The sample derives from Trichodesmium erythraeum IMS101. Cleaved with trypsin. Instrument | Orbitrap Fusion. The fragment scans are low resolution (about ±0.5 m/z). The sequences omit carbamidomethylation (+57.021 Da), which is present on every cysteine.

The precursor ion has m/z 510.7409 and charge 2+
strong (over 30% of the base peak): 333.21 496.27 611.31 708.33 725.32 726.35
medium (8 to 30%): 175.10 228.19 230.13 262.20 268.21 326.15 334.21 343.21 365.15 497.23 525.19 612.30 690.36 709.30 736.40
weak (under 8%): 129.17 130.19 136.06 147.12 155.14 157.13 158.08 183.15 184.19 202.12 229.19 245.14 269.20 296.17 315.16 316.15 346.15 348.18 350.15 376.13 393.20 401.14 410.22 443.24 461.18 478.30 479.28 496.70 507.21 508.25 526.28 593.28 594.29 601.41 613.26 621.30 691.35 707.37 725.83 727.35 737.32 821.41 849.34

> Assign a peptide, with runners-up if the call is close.
[Gln->pyro-Glu]-QAINDYASR (firm)

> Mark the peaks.
mz,ion
725.32,y6
496.27,y4
611.31,y5
333.21,y3
708.33,y6-NH3
262.20,y2
709.30,y6-NH3 13C
612.30,y5 13C
175.10,y1
525.19,b5
268.21,a3
393.20,b4-NH3
707.37,y6-H2O
296.17,b3
183.15,b2
245.14,y2-NH3
316.15,y3-NH3
136.06,imm Y
315.16,y3-H2O
821.41,y7-NH3
594.29,y5-NH3
155.14,a2
479.28,y4-NH3
593.28,y5-H2O
158.08,y1-NH3
508.25,b5-NH3
507.21,b5-H2O
478.30,y4-H2O
526.28,b5 13C
410.22,b4
157.13,y1-H2O

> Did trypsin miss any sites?
Missed cleavages: none.

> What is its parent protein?
Photosystem II lipoprotein Psb27 (psb27, Q114S4), residues 65 to 73.

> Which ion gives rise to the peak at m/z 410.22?
The ion at m/z 410.22 is b4, corresponding to the first 4 residues (QAIN), charge 1+.